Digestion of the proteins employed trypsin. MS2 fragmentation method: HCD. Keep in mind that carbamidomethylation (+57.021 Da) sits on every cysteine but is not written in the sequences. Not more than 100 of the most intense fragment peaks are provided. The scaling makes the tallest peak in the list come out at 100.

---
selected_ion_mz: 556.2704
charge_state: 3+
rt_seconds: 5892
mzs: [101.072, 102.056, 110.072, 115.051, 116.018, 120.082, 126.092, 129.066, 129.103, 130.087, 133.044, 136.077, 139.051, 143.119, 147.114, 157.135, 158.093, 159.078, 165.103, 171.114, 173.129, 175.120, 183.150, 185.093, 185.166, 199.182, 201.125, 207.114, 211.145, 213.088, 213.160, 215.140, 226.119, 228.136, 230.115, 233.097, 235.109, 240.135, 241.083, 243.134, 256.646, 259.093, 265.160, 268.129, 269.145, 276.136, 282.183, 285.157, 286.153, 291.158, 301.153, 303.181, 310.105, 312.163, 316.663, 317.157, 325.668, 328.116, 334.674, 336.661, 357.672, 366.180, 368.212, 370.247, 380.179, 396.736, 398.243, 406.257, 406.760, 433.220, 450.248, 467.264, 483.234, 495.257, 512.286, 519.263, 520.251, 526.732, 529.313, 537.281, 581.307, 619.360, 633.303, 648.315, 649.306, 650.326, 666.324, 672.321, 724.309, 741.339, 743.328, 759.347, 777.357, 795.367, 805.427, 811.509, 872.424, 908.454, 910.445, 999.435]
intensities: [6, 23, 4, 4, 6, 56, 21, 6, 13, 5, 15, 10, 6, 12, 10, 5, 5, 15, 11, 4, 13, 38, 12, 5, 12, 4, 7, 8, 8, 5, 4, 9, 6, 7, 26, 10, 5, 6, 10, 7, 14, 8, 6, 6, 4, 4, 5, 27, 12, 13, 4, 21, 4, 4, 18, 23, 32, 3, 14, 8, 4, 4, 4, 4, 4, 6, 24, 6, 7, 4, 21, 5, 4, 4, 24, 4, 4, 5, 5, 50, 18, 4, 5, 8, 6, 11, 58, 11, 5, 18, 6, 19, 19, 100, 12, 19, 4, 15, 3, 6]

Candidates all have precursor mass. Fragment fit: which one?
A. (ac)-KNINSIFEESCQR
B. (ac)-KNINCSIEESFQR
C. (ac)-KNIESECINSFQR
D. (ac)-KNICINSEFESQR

Final answer: B, (ac)-KNINCSIEESFQR. Ion matches (b and y): 7 for A, 17 for B, 8 for C and 8 for D.

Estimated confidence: 99%
Ions assigned: {"y1": 175.120, "y2": 303.181, "y3": 450.248, "y4": 537.281, "y4^2+": 269.145, "y5": 666.324, "y6": 795.367, "y7": 908.454, "b1": 171.114, "b2": 285.157, "b3": 398.243, "b4": 512.286, "b4^2+": 256.646, "b5": 672.321, "b5^2+": 336.661, "b6": 759.347, "b6^2+": 380.179, "y1-NH3": 158.093, "y2-NH3": 286.153, "y3-NH3": 433.220, "y4-NH3": 520.251, "y5-H2O": 648.315, "y6-H2O": 777.357, "b2-NH3": 268.129, "b4-NH3": 495.257, "b6-H2O": 741.339, "a1": 143.119, "a3": 370.247, "int SI-CO": 173.129, "int SI": 201.125, "int SF-CO": 207.114, "int IE-CO": 215.140, "int NI": 228.136, "int SF": 235.109, "int EE-H2O": 241.083, "int IE": 243.134, "int EE": 259.093, "int FQ": 276.136, "imm Q": 101.072, "imm E": 102.056, "imm F": 120.082, "imm C(cam)": 133.044}